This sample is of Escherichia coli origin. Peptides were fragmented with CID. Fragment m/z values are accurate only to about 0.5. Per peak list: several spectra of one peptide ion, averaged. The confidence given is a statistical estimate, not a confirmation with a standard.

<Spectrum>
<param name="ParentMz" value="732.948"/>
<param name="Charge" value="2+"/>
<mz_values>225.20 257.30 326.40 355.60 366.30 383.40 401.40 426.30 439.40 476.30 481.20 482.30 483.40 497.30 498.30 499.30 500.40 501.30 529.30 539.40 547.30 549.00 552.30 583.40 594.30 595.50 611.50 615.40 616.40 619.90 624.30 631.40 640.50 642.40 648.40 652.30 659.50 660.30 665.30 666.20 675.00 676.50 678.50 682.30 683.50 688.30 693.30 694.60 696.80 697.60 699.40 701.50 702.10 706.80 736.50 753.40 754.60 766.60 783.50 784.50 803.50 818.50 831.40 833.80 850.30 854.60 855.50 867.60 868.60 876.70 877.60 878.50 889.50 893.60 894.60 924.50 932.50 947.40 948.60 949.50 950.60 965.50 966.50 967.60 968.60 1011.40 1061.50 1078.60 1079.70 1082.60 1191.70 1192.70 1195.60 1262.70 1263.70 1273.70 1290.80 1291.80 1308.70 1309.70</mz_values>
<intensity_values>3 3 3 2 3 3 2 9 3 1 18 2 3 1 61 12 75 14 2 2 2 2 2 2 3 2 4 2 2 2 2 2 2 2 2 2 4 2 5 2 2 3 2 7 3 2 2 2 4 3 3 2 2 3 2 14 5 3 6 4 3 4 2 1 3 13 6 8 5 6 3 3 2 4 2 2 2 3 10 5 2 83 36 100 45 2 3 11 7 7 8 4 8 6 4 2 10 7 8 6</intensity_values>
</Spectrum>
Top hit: RLLDLAAPDIIVR
Confidence in the match: near certain
Modified residues: none
Chemical formula: C66H117N19O18
Monoisotopic mass: 1463.8824 Da
Cleavages seen: 12 of 12
Protein: DNA-directed RNA polymerase subunit beta' (rpoC, P0A8T7)
Position in protein: 281-293
Annotated peaks: 366.30 b3-NH3; 481.20 b4-NH3; 498.30 b4; 499.30 b4+i; 500.40 y4; 501.30 y4+i; 594.30 b5-NH3; 611.50 b5; 615.40 y5; 665.30 b6-NH3; 666.20 b6-NH3+i; 753.40 b7; 754.60 b7+i; 783.50 y7; 854.60 y8; 855.50 y8+i; 948.60 b9-NH3; 965.50 b9; 966.50 b9+i; 967.60 y9; 968.60 y9+i; 1061.50 b10-NH3; 1078.60 b10; 1079.70 b10+i; 1082.60 y10; 1191.70 b11; 1192.70 b11+i; 1195.60 y11; 1290.80 b12; 1308.70 y12; 1309.70 y12+i